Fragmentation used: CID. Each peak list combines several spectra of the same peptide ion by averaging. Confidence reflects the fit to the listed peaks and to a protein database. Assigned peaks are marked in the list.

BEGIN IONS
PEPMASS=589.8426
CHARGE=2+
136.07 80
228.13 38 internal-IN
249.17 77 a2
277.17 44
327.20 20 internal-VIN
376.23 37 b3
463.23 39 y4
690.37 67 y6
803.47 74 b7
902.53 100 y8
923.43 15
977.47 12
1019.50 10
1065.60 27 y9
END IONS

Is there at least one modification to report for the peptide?
No, nothing to report.

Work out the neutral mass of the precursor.
1177.671 Da, obtained as 2 × (m/z − 1.00728).

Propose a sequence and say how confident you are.
LYVINISTQK
Est. probability: 99%

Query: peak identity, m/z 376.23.
m/z 376.23 is due to b3, that is, the first 3 residues (LYV), charge 1+.

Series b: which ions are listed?
b3 and b7.

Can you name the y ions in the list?
y4, y6, y8 and y9.

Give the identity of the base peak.
m/z 902.53 is assigned as y8, that is, the last 8 residues (VINISTQK), charge 1+.